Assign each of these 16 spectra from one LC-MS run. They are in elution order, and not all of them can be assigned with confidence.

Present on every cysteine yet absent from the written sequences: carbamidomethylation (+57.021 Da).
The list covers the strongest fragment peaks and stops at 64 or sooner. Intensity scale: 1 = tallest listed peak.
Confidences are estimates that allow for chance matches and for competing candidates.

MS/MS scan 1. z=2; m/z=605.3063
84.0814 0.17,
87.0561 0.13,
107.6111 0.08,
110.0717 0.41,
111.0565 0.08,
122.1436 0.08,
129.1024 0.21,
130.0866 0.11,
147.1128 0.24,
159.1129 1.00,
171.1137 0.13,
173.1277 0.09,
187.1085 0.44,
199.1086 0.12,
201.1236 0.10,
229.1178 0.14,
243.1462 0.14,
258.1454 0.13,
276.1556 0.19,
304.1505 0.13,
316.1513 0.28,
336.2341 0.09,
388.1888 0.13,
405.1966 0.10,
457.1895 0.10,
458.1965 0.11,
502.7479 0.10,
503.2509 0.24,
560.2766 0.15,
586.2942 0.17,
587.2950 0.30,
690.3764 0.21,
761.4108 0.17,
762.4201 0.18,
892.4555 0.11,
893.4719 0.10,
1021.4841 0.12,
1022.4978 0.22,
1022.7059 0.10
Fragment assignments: 84.0814 is Imm-K-NH3; 87.0561 is Imm-N; 129.1024 is y1-H2O+; 130.0866 is y1-NH3+; 147.1128 is y1+; 159.1129 is a2+; 187.1085 is b2+; 316.1513 is b3+; 502.7479 is y9-NH3++; 503.2509 is y9-NH3++ iso1; 690.3764 is y6+; 761.4108 is y7+; 762.4201 is y7+ iso1; 892.4555 is y8+; 1021.4841 is y9+
Shortlist: {"SVEMATAENKK at M+2": "firm, 99%"}
PTMs: none; Intensity explained: 52%

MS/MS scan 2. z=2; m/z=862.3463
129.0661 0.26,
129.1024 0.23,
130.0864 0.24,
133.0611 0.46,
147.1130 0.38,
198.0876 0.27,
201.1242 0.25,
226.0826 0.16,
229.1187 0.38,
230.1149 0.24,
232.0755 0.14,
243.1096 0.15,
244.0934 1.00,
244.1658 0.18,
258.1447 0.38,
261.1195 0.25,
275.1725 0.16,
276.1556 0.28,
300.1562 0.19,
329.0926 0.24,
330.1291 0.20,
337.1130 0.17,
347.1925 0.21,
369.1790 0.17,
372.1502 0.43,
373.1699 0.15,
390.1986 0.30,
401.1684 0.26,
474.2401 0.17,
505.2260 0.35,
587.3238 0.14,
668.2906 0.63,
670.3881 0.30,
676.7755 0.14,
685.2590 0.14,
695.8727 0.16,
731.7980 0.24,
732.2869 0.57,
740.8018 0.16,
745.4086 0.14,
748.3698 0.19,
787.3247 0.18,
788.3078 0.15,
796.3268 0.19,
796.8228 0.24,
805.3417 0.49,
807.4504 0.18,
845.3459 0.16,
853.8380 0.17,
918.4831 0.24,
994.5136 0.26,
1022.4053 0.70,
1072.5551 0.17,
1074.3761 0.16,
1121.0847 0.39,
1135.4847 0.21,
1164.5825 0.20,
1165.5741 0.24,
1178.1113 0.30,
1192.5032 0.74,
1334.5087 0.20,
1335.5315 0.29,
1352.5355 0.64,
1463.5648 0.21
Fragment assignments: 129.1024 is y1-H2O+; 130.0864 is y1-NH3+; 147.1130 is y1+; 226.0826 is b2-H2O+; 244.0934 is b2+; 258.1447 is y2-H2O+; 276.1556 is y2+; 372.1502 is b3+; 373.1699 is y3-NH3+; 390.1986 is y3+; 505.2260 is y4+; 668.2906 is y5+; 676.7755 is y11++; 685.2590 is b6-NH3+; 731.7980 is y12-H2O++; 732.2869 is y12-NH3++; 740.8018 is y12++; 796.3268 is y13-NH3++; 796.8228 is y13-NH3++ iso1; 805.3417 is y6+; 845.3459 is y7-NH3+; 853.8380 is p-NH3++; 1022.4053 is y8+; 1135.4847 is y9+; 1192.5032 is y10+; 1352.5355 is y11+; 1463.5648 is y12-NH3+
Shortlist: {"N(+0.98)QQCGLCGHYDNEK": "tentative, 60%", "NQ(+0.98)QCGLCGHYDNEK": "speculative, 35%"}
Positional isomers that this scan does not fully resolve.

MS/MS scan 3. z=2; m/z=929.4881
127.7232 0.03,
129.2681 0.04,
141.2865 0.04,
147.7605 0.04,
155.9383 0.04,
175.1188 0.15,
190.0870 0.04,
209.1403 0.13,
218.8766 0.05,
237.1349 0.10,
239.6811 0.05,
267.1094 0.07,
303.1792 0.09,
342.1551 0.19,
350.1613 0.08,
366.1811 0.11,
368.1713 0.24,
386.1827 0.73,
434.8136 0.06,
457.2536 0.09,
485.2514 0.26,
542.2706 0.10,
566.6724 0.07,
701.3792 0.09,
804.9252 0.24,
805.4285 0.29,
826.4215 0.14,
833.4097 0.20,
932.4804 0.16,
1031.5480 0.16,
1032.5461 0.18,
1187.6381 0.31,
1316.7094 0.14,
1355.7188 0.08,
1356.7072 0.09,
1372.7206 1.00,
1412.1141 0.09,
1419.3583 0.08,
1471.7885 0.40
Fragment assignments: 175.1188 is y1+; 209.1403 is internal HV-CO; 237.1349 is internal HV; 368.1713 is b3-H2O+; 386.1827 is b3+; 457.2536 is a4+; 485.2514 is b4+; 542.2706 is b5+; 804.9252 is y15++; 805.4285 is y15++ iso1; 826.4215 is b8+; 833.4097 is y7+; 932.4804 is y8+; 1031.5480 is y9+; 1032.5461 is y9+ iso1; 1187.6381 is y11+; 1372.7206 is y13+; 1471.7885 is y14+
Shortlist: {"FTHVGQGVVVAQQETTR at M+1": "firm, 99%"}
PTMs: none; Intensity explained: 76%

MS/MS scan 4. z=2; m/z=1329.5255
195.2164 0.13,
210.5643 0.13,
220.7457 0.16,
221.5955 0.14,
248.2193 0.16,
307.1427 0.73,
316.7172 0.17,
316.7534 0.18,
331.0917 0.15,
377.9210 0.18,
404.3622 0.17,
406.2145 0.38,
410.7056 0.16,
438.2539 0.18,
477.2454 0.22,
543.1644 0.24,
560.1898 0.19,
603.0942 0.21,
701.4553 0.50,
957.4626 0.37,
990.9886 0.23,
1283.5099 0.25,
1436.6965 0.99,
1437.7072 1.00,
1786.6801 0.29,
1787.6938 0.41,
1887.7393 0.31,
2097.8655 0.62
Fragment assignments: 307.1427 is y2+; 406.2145 is y3+; 477.2454 is y4+; 543.1644 is b5-NH3+; 560.1898 is b5+; 1283.5099 is y11+; 1786.6801 is y16+; 1787.6938 is y16+ iso1; 1887.7393 is y17+; 2097.8655 is y19+
Shortlist: {"GNNNCPLTSEETGEGCESDEAVCK at M+1": "good, 90%"}
PTMs: only the fixed ones; Intensity explained: 41%

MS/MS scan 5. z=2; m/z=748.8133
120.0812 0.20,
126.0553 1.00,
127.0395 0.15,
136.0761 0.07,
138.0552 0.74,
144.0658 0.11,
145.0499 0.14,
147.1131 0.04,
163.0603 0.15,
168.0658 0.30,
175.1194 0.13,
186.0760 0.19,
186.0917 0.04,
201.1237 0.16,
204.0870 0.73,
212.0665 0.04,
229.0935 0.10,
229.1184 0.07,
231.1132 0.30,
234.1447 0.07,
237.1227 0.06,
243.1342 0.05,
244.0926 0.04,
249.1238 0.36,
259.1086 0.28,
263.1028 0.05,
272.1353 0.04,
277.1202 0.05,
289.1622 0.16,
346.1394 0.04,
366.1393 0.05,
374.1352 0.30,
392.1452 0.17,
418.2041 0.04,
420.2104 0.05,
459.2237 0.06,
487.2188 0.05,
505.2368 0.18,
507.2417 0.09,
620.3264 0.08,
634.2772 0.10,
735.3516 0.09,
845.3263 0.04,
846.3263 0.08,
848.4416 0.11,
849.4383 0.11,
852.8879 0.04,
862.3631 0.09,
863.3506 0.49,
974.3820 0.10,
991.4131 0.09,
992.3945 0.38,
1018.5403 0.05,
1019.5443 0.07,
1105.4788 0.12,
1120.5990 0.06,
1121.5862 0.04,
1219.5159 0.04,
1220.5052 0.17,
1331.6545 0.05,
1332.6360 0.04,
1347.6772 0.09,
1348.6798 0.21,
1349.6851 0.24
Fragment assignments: 120.0812 is Imm-F; 175.1194 is y1+; 249.1238 is a2+; 259.1086 is b2-H2O+; 272.1353 is y2-NH3+; 277.1202 is b2+; 289.1622 is y2+; 374.1352 is b3-H2O+; 392.1452 is b3+; 418.2041 is y3+; 487.2188 is b4-H2O+; 505.2368 is b4+; 634.2772 is b5+; 845.3263 is b7-H2O+; 846.3263 is b7-NH3+; 863.3506 is b7+; 974.3820 is b8-H2O+; 992.3945 is b8+; 1105.4788 is y9+; 1220.5052 is y10+
Shortlist: {"EFDLEN(+0.98)NESENR": "tentative, 55%", "EFDLENN(+0.98)ESENR": "tentative, 40%"}
Positional isomers that this scan does not fully resolve.

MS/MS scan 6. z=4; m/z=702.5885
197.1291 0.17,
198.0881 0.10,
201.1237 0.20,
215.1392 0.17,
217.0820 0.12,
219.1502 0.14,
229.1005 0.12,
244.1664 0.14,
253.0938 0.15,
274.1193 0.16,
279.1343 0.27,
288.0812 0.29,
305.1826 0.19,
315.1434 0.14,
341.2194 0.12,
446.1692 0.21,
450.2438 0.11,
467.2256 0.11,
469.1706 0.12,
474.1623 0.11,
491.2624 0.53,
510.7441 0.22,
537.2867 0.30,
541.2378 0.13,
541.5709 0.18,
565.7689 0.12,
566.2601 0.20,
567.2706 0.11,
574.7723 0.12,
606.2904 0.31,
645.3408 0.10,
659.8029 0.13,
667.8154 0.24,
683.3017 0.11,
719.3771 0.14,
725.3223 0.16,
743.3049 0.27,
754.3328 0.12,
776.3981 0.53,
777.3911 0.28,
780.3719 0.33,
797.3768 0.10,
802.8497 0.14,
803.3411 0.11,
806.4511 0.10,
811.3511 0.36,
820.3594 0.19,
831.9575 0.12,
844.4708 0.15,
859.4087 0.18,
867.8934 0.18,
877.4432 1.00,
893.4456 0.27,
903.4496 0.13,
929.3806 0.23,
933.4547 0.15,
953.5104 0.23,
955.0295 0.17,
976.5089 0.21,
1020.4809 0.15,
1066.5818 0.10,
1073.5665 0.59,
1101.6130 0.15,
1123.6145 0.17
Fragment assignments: 288.0812 is b3+; 305.1826 is y3+; 446.1692 is a4+; 467.2256 is internal LSEH; 469.1706 is internal SEHD; 474.1623 is b4+; 491.2624 is y4+; 537.2867 is y10++; 541.2378 is b14+++; 541.5709 is b14+++ iso1; 606.2904 is y5+; 719.3771 is y6+; 776.3981 is y7+; 811.3511 is b14++; 867.8934 is b15++; 877.4432 is y8+; 976.5089 is y9+; 1073.5665 is y10+
Shortlist: {"N(+0.98)GDWQSIHTLSEHDLPVTGLDWGTK": "good, 85%", "none of these": "speculative, 15%"}
PTMs: deamidation on N1; Intensity explained: 42%

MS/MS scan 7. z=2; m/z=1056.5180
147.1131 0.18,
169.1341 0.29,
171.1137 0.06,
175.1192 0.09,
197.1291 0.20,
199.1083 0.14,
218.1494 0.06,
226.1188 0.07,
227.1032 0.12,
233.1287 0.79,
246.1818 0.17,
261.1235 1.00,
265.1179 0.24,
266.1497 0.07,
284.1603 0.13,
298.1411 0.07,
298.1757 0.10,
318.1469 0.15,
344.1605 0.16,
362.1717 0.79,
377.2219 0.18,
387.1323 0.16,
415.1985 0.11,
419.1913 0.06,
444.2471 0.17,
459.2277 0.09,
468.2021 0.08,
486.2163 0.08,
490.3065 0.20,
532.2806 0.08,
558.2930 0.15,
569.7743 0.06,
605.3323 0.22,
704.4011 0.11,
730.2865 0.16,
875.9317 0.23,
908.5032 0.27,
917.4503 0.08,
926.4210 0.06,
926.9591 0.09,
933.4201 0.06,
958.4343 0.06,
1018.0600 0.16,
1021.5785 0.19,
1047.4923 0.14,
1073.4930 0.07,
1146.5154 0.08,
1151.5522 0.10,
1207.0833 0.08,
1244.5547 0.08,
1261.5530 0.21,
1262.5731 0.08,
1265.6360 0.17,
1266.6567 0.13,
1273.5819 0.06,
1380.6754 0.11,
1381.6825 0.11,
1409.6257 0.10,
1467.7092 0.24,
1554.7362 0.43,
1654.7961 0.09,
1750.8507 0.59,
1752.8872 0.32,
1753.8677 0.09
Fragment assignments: 147.1131 is y1+; 169.1341 is internal PV-CO; 171.1137 is internal LG; 197.1291 is internal PV; 199.1083 is internal TP; 233.1287 is a2+; 246.1818 is y2+; 261.1235 is b2+; 265.1179 is internal YT; 266.1497 is internal PVS-H2O; 284.1603 is internal PVS; 298.1757 is internal TPV; 344.1605 is b3-H2O+; 362.1717 is b3+; 377.2219 is y3+; 419.1913 is internal GFVD; 459.2277 is b4+; 486.2163 is internal PVSSD; 490.3065 is y4+; 558.2930 is b5+; 605.3323 is y5+; 704.4011 is y6+; 875.9317 is y16++; 917.4503 is y17-H2O++; 1021.5785 is y9+; 1261.5530 is b12+; 1265.6360 is y11+; 1380.6754 is y12+; 1381.6825 is y12+ iso1; 1467.7092 is y13+; 1554.7362 is y14+; 1750.8507 is y16+
Shortlist: {"PYTPVSSDEDLGFVDLMVK": "firm, 99%"}
PTMs: none; Intensity explained: 69%

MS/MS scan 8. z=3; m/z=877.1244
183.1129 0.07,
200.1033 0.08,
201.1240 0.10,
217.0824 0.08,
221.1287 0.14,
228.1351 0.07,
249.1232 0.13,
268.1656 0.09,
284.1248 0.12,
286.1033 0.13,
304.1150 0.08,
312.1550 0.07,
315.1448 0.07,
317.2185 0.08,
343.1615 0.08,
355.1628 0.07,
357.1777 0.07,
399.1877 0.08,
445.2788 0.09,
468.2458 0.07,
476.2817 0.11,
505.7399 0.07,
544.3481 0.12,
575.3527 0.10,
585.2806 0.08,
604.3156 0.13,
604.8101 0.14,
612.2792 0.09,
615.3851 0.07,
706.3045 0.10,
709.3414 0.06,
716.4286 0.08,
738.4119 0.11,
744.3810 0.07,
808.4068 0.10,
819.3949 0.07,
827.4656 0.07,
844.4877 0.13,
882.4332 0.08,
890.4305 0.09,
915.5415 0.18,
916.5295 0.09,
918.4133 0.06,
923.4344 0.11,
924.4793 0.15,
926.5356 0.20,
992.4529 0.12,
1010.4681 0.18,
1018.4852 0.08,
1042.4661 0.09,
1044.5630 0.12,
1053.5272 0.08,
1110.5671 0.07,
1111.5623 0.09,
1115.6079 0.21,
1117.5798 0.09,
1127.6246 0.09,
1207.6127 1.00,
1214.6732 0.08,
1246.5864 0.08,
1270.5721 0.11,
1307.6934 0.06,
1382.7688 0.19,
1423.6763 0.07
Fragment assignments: 221.1287 is a2+; 249.1232 is b2+; 268.1656 is internal PAV; 317.2185 is y3+; 343.1615 is internal VEN; 357.1777 is internal QVE; 445.2788 is y4+; 468.2458 is internal PAVAE; 544.3481 is y5+; 615.3851 is y6+; 706.3045 is b6+; 716.4286 is y7+; 819.3949 is b7+; 827.4656 is y8-NH3+; 844.4877 is y8+; 890.4305 is b8+; 915.5415 is y9+; 1018.4852 is b9+; 1044.5630 is y10+; 1115.6079 is y11+; 1214.6732 is y12+; 1246.5864 is b11+; 1382.7688 is y14+
Shortlist: {"TFVENDLAQVEPAVAEAQTAVQGIK at M+1": "firm, 99%"}
PTMs: none; Intensity explained: 33%

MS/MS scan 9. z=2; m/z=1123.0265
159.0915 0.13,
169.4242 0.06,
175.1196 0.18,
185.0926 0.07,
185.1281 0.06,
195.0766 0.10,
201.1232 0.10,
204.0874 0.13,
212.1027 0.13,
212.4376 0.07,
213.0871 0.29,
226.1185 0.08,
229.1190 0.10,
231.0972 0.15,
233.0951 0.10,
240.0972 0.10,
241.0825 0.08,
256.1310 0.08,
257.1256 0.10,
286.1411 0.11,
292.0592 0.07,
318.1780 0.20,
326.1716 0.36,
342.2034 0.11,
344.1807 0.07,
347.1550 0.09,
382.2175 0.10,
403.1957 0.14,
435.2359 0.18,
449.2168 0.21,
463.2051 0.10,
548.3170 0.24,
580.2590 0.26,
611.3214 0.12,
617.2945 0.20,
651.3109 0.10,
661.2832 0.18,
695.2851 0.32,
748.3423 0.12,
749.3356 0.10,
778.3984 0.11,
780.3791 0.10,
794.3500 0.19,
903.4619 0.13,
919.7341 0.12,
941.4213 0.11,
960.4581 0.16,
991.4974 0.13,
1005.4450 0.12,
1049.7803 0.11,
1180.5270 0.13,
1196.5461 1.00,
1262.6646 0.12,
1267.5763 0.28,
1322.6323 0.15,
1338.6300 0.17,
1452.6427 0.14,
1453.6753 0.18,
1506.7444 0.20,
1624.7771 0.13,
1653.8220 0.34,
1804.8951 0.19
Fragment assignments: 185.0926 is internal PS; 213.0871 is b2-H2O+; 231.0972 is b2+; 256.1310 is internal APS; 257.1256 is internal NAA; 286.1411 is internal DGL; 318.1780 is y3+; 326.1716 is b3-H2O+; 344.1807 is b3+; 403.1957 is internal PSAF; 449.2168 is y4+; 580.2590 is y5+; 617.2945 is internal PSAFVD; 661.2832 is b6-H2O+; 695.2851 is y6+; 794.3500 is y7+; 941.4213 is y8+; 1196.5461 is y11+; 1267.5763 is y12+; 1338.6300 is y13+; 1452.6427 is y14+
Shortlist: {"ETIYDGLNAAPSAFVDMMNGK at M+1": "firm, 99%"}
PTMs: none; Intensity explained: 47%

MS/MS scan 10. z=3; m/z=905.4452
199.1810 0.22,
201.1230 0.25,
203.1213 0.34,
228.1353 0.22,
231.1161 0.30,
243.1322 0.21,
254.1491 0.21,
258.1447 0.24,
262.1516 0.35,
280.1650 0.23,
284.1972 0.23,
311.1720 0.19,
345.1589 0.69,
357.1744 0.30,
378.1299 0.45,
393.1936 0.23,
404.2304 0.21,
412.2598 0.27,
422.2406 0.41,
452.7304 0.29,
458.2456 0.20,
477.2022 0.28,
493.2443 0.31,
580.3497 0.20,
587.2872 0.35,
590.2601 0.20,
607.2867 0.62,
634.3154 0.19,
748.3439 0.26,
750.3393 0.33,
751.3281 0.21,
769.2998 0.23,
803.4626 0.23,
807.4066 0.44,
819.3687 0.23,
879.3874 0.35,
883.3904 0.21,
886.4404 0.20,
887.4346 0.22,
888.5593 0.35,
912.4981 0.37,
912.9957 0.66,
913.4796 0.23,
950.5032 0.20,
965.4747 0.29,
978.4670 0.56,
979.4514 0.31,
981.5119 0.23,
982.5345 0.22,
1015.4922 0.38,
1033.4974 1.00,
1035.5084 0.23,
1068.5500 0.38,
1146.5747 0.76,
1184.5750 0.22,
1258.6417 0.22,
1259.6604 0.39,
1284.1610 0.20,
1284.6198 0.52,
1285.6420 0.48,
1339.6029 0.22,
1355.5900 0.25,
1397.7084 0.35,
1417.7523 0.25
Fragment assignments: 201.1230 is internal TV; 203.1213 is a2+; 228.1353 is internal NI; 231.1161 is b2+; 243.1322 is internal IE; 258.1447 is y2-NH3+; 345.1589 is b3+; 357.1744 is internal NIE; 378.1299 is internal FDD; 452.7304 is y8++; 458.2456 is b4+; 493.2443 is y4+; 587.2872 is b5+; 590.2601 is y5-NH3+; 607.2867 is y5+; 750.3393 is b6+; 807.4066 is y7+; 879.3874 is b7+; 886.4404 is y8-H2O+; 887.4346 is y8-NH3+; 978.4670 is b8+; 1015.4922 is y9-H2O+; 1033.4974 is y9+; 1146.5747 is y10+; 1259.6604 is y11+; 1355.5900 is b11+
Shortlist: {"MVNIEYEVFDDVLIEPTVNSMQK at M+1": "firm, 99%"}
PTMs: none; Intensity explained: 48%

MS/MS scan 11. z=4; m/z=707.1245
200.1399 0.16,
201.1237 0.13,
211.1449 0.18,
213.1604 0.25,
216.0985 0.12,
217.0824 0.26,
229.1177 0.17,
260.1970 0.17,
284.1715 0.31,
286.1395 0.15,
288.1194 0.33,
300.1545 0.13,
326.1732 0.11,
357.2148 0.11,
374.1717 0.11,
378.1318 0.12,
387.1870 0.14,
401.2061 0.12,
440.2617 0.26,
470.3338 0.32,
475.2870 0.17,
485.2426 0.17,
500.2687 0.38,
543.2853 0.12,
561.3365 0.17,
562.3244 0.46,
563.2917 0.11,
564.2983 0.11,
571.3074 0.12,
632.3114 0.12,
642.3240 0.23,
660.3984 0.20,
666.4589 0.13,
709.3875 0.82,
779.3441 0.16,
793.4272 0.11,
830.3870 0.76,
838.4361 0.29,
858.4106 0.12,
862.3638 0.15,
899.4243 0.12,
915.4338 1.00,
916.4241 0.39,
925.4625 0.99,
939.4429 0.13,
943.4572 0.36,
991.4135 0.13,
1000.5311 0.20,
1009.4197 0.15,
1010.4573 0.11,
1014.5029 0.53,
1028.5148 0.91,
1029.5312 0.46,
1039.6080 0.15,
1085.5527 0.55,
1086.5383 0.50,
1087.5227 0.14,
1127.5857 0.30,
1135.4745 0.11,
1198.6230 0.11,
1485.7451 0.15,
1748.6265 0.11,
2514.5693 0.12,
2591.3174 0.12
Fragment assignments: 201.1237 is internal VT; 213.1604 is internal LV; 216.0985 is internal TN; 217.0824 is internal TD; 284.1715 is y2+; 288.1194 is internal TDA; 300.1545 is internal DAI; 387.1870 is y7++; 401.2061 is internal TDAI; 440.2617 is y4+; 485.2426 is b4+; 564.2983 is b11++; 642.3240 is y6+; 830.3870 is y8+; 858.4106 is b8+; 915.4338 is b9+; 925.4625 is y9-H2O+; 943.4572 is y9+; 1014.5029 is y10+; 1028.5148 is b10+; 1085.5527 is y11+; 1127.5857 is b11+; 1198.6230 is y12+; 1485.7451 is y15+
Shortlist: {"IAYHTNSAGLVLVTDAIAALGMSDGVHK at M+1": "firm, 99%"}
PTMs: none; Intensity explained: 51%

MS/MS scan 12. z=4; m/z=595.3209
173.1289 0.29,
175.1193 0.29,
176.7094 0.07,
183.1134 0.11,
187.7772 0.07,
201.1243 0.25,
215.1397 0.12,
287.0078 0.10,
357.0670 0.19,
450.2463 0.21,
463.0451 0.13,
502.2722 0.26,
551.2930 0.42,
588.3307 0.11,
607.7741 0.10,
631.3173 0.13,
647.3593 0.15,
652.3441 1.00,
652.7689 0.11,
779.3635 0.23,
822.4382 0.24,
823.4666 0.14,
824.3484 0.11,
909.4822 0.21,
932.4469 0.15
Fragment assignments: 173.1289 is a2+; 175.1193 is y1+; 183.1134 is b2-H2O+; 201.1243 is b2+; 215.1397 is internal IT; 450.2463 is y3+; 551.2930 is y4+; 631.3173 is b6-H2O+; 647.3593 is y12++; 652.3441 is y5+; 822.4382 is y7+; 909.4822 is y8+
Shortlist: {"VTYGDLNHLASLALSGITTFQR at M+1": "good, 90%"}
PTMs: none; Intensity explained: 66%

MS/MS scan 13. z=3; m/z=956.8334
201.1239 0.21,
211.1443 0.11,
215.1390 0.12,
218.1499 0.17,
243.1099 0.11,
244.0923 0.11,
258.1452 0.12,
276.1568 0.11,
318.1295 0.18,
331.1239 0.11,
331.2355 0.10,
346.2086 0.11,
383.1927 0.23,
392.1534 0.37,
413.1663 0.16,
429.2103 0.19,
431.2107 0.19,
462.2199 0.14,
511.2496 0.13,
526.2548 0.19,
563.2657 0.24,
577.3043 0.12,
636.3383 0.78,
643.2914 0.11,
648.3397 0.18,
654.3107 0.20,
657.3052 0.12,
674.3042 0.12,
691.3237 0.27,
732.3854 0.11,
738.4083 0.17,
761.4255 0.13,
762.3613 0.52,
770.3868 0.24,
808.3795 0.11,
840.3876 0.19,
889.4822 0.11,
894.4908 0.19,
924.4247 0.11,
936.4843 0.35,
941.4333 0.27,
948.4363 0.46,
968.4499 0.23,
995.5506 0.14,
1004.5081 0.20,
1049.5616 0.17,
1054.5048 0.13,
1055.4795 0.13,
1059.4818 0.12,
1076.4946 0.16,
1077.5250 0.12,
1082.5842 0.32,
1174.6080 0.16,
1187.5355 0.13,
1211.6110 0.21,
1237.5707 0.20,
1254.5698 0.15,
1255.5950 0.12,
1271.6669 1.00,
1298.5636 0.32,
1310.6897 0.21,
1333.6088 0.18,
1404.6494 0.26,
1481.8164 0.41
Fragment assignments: 201.1239 is b2+; 218.1499 is y2+; 331.2355 is y3+; 383.1927 is internal PGLD; 429.2103 is b4+; 511.2496 is internal PGLDQ; 577.3043 is y5+; 636.3383 is y12++; 648.3397 is y6+; 657.3052 is b6+; 761.4255 is y7+; 770.3868 is b7+; 889.4822 is y8+; 924.4247 is b9-NH3+; 1004.5081 is y9+; 1174.6080 is y11+; 1254.5698 is b12-H2O+; 1271.6669 is y12+; 1481.8164 is y14+
Shortlist: {"SINNPMIGNETTLPIPGLDQLAMDIAK at M+2": "firm, 98%"}
PTMs: none; Intensity explained: 36%

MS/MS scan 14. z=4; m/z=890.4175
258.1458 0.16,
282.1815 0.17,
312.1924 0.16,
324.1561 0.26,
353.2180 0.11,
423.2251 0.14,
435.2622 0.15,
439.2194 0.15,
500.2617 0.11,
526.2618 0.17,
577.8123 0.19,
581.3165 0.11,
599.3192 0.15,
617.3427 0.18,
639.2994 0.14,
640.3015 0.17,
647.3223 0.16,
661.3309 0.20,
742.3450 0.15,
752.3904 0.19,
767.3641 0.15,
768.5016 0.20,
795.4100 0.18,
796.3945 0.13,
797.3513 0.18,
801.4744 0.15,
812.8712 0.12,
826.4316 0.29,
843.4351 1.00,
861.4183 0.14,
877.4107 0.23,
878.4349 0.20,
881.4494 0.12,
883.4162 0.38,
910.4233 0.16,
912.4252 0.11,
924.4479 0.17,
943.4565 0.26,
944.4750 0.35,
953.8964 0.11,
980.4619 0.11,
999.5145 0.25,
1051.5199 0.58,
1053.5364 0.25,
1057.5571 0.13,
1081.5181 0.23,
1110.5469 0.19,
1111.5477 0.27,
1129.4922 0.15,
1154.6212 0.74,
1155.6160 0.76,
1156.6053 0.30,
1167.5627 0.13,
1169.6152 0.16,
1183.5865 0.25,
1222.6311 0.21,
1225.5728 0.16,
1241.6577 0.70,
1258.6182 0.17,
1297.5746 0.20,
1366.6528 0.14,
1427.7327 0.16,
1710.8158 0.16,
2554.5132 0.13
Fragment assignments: 581.3165 is b5-H2O+; 599.3192 is b5+; 742.3450 is b12++; 795.4100 is y8+; 812.8712 is b14-NH3++; 826.4316 is b7+; 883.4162 is y16-H2O++; 910.4233 is y9+; 943.4565 is b16++; 1081.5181 is b18++; 1110.5469 is y11+; 1111.5477 is y11+ iso1; 1183.5865 is b10+
Shortlist: {"DRDVLNLPMEHYASMLFEHFSLDSGATNAFK at M+3": "fair, 75%", "DRDVLNLPMEHYASMLFEHFSLDSGATN(+0.98)AFK at M+2": "speculative, 10%", "none of these": "speculative, 15%"}
Either deamidation, or the instrument picked a heavier isotope.

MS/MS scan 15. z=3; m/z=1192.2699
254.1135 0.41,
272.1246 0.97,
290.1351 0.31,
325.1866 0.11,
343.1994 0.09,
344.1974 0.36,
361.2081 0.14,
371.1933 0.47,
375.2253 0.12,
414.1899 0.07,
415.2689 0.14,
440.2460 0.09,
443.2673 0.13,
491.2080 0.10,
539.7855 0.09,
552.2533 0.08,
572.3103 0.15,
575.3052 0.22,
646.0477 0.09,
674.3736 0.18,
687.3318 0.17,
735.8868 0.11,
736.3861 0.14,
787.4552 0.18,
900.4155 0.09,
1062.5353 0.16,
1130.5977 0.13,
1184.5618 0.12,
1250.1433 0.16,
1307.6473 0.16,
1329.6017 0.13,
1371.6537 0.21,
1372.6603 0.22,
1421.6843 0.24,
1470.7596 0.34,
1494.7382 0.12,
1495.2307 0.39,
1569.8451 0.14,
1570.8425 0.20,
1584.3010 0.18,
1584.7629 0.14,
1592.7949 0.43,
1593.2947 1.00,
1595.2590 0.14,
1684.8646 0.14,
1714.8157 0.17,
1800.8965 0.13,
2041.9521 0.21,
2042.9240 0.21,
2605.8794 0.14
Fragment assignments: 272.1246 is b3-H2O+; 290.1351 is b3+; 325.1866 is internal QTL-H2O; 343.1994 is internal QTL; 344.1974 is internal PVF; 371.1933 is b4-H2O+; 375.2253 is y3+; 443.2673 is internal VPVF; 572.3103 is internal PVFVE; 575.3052 is y5+; 674.3736 is y6+; 687.3318 is internal PVFVED; 735.8868 is y13++; 736.3861 is y13++ iso1; 787.4552 is y7+; 1062.5353 is y19-H2O++; 1130.5977 is y10+; 1184.5618 is y21-NH3++; 1371.6537 is y24++; 1470.7596 is y13+; 1494.7382 is y26++; 1495.2307 is y26++ iso1; 1569.8451 is y14+; 1570.8425 is y14+ iso1; 1584.3010 is y28-NH3++; 1592.7949 is y28++; 1593.2947 is y28++ iso1; 1684.8646 is y15+
Shortlist: {"TSTVPVFVEDLNEQTLDDVPDKVEDIVAEVEK at M+2": "fair, 70%", "TSTVPVFVEDLN(+0.98)EQTLDDVPDKVEDIVAEVEK at M+1": "speculative, 15%", "none of these": "speculative, 15%"}
Either deamidation, or the instrument picked a heavier isotope.

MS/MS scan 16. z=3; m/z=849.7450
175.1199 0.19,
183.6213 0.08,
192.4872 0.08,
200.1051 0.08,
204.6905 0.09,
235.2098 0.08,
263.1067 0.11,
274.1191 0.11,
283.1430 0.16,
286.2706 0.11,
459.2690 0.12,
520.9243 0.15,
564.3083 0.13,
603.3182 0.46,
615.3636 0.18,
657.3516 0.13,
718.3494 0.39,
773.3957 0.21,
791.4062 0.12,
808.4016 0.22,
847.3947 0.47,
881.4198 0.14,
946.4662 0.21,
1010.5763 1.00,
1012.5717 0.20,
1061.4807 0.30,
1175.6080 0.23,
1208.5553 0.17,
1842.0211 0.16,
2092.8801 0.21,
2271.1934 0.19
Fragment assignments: 175.1199 is y1+; 459.2690 is y4+; 603.3182 is y6+; 718.3494 is y7+; 773.3957 is b8-H2O+; 791.4062 is b8+; 847.3947 is y8+; 946.4662 is y9+; 1061.4807 is y10+; 1175.6080 is b12+; 1208.5553 is y11+
Shortlist: {"IGSASLFDVVADYFDVEDSGNVAR at M+1": "good, 90%"}
PTMs: none; Intensity explained: 44%

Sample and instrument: Enzymatic digestion was performed using trypsin. Ion dissociation was performed by HCD.